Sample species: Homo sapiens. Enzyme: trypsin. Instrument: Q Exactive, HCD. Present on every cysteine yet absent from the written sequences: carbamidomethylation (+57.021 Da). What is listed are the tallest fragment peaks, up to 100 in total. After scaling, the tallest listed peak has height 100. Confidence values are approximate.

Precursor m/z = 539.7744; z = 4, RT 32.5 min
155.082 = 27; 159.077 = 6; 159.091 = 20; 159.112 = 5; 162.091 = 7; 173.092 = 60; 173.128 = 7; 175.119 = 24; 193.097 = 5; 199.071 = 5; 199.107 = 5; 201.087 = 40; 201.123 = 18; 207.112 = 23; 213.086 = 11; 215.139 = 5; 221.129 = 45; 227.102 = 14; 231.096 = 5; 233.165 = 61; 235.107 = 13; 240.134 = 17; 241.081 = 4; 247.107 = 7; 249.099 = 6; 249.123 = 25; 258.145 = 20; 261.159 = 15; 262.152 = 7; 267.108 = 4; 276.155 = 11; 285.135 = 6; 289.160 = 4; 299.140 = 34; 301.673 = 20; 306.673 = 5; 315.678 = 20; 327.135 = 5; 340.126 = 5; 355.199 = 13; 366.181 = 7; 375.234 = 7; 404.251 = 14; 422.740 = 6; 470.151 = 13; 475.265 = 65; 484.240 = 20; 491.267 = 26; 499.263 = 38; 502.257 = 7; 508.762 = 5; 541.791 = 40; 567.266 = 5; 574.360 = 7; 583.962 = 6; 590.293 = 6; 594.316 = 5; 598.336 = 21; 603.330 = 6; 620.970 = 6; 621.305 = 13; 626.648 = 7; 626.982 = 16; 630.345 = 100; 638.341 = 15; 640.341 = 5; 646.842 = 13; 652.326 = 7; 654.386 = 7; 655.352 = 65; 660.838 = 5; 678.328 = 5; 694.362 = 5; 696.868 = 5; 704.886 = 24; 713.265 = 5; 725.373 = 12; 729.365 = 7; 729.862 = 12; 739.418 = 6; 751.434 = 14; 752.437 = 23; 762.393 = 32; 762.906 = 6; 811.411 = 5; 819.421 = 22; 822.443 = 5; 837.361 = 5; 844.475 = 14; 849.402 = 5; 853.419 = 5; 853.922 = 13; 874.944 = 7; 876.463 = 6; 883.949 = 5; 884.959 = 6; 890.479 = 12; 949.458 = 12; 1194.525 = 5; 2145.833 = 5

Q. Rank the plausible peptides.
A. LFEENDVNLTHIESRPSR (prob. 0.99)

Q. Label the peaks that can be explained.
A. 175.119 y1 | 262.152 y2 | 301.673 y5++ | 844.475 y7 | 422.740 y7++ | 491.267 y8++ | 541.791 y9++ | 598.336 y10++ | 655.352 y11++ | 704.886 y12++ | 762.393 y13++ | 819.421 y14++ | 883.949 y15++ | 261.159 b2 | 646.842 y11-NH3++ | 874.944 y15-H2O++ | 233.165 a2

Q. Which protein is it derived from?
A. Phenylalanine-4-hydroxylase (PAH, P00439), residues 54 to 71.

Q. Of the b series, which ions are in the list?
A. b2.

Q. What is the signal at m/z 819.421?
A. The ion at m/z 819.421 is y14++, corresponding to the last 14 residues (NDVNLTHIESRPSR), charge 2+.